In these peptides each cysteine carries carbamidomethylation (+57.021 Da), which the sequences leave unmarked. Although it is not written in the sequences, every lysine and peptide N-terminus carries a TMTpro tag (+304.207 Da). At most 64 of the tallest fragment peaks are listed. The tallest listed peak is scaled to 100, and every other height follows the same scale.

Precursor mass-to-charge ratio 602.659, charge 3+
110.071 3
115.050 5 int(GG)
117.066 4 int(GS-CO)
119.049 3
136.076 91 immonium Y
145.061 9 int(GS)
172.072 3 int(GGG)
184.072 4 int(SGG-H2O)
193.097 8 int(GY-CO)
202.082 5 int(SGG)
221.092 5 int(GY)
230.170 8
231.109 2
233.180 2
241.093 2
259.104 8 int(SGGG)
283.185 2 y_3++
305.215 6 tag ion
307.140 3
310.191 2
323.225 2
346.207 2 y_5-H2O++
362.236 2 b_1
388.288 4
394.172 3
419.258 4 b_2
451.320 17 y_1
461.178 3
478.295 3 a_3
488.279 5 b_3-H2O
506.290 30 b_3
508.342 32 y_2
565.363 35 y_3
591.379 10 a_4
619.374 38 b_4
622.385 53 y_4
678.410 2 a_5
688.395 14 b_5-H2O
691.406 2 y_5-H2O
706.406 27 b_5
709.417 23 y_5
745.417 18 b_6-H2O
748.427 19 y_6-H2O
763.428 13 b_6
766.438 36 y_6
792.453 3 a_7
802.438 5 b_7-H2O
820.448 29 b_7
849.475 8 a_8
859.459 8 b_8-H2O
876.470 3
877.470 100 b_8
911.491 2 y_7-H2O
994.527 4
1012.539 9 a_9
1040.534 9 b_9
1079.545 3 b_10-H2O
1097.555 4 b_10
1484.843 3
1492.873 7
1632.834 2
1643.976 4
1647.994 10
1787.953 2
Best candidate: GGSISGGGYGSGGGK
Certainty: 99%
Elemental formula: C64[13C]14H126N18[15N]4O26 | Matched intensity: 91% | Bonds covered: 14 of 14 | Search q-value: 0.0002 | Protein's organism: Homo sapiens | Order taken from the database: none

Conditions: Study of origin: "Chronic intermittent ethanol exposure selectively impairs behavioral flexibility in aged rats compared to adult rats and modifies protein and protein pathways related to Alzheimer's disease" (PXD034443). Sample: Rattus norvegicus. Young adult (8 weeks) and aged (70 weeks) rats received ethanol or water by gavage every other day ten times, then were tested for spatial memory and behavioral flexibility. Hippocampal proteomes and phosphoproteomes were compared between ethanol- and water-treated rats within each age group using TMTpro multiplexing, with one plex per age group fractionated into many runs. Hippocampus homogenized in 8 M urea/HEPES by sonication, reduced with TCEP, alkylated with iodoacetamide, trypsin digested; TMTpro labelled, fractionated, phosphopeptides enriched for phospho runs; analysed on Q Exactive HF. Sample conditions: material: hippocampus; time: young adult (8 weeks old at start); tmt mix: ethanol gavage and water gavage rats; fraction: 5. The digest was prepared with trypsin. Acquired on Q Exactive HF.